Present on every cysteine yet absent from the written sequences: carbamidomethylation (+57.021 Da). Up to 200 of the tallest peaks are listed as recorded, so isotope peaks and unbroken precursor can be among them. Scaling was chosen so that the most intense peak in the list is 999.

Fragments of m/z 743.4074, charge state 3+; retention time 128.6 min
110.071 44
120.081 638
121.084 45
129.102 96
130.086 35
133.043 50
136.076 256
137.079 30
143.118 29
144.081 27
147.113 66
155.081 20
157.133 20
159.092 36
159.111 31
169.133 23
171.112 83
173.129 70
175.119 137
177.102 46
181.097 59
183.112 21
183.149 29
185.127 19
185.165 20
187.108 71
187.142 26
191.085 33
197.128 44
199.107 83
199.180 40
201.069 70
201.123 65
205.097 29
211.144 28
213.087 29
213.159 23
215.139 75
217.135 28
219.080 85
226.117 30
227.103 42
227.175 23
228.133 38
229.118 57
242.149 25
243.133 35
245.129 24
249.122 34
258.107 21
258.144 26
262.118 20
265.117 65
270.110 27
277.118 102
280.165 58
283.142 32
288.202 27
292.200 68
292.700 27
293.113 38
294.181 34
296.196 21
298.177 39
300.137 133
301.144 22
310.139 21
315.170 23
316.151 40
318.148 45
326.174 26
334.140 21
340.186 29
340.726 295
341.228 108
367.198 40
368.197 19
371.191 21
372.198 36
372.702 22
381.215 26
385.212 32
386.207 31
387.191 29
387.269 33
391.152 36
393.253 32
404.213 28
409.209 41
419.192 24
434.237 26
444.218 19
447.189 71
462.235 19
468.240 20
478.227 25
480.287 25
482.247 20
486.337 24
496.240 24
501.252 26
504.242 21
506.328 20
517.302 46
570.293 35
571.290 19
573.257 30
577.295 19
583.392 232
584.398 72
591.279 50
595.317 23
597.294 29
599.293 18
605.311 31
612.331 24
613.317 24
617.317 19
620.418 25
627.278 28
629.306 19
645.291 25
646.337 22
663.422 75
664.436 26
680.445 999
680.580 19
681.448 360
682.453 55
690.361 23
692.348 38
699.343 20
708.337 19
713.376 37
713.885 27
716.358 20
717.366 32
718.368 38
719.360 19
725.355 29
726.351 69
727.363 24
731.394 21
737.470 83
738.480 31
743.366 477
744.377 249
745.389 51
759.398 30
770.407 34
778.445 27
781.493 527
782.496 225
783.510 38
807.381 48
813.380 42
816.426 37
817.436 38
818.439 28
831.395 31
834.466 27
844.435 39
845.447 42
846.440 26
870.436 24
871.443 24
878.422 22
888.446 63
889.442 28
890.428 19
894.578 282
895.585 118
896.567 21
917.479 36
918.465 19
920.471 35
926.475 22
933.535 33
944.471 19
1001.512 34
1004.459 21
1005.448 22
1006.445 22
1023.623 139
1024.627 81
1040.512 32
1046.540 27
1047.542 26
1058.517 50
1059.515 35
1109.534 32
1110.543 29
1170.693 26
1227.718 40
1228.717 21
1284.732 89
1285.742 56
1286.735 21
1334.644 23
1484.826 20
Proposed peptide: MSVQ(deam)PTVSLGGFEITPPVVLR
Confidence: firm
Molecular formula: C101H166N24O30S
Calculated mass: 2227.1922 Da
Error: +3.6 ppm
Bonds covered: 17 of 20
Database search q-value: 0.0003
Organism: Mus musculus
Order taken from the database: M1-S2, P5-T6, V7-S8
Fragment annotation: 120.081 -> immonium F, 121.084 -> immonium F isotope, 143.118 -> internal LG-CO, 159.111 -> internal SV-CO, 169.133 -> internal PV-CO, 171.112 -> internal LG, 173.129 -> internal TV-CO, 175.119 -> y(1), 177.102 -> internal GF-CO, 181.097 -> internal PT-H2O, 183.112 -> internal TV-H2O, 185.165 -> internal VL-CO, 187.108 -> internal SV, 187.142 -> internal IT-CO, 191.085 -> a(2), 197.128 -> internal PV, 199.107 -> internal PT, 201.069 -> b(2)-H2O, 201.123 -> internal TV, 205.097 -> internal GF, 213.159 -> internal VL, 215.139 -> internal IT, 219.080 -> b(2), 227.103 -> internal Q(deam)P, 228.133 -> internal LGG, 229.118 -> internal VQ(deam), 243.133 -> internal EI, 249.122 -> internal FE-CO, 258.144 -> internal SLG, 262.118 -> internal GGF, 277.118 -> internal FE, 280.165 -> internal PTV-H2O, 288.202 -> y(2), 292.200 -> y(5)²⁺, 292.700 -> y(5)²⁺ isotope, 294.181 -> internal PPV, 296.196 -> internal PVV, 298.177 -> internal PTV, 300.137 -> b(3)-H2O, 316.151 -> internal SVQ(deam), 318.148 -> b(3), 326.174 -> internal VQ(deam)P, 334.140 -> internal GFE, 340.726 -> y(6)²⁺, 341.228 -> y(6)²⁺ isotope, 387.269 -> y(3), 393.253 -> internal PPVV, 419.192 -> a(4), 447.189 -> b(4), 486.337 -> y(4), 583.392 -> y(5), 584.398 -> y(5) isotope, 627.278 -> b(6)-H2O, 645.291 -> b(6), 663.422 -> y(6)-NH3, 680.445 -> y(6), 681.448 -> y(6) isotope, 682.453 -> y(6) 2nd isotope, 726.351 -> b(7)-H2O, 781.493 -> y(7), 782.496 -> y(7) isotope, 813.380 -> b(8)-H2O, 831.395 -> b(8), 834.466 -> y(16)-NH3²⁺, 894.578 -> y(8), 895.585 -> y(8) isotope, 944.471 -> b(9), 1023.623 -> y(9), 1024.627 -> y(9) isotope, 1040.512 -> b(11)-H2O, 1058.517 -> b(11), 1059.515 -> b(11) isotope, 1170.693 -> y(10), 1227.718 -> y(11), 1228.717 -> y(11) isotope, 1284.732 -> y(12), 1285.742 -> y(12) isotope, 1286.735 -> y(12) 2nd isotope

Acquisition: This one is from Mus musculus. Digestion enzyme: trypsin. Setup: Orbitrap Exploris 480, HCD.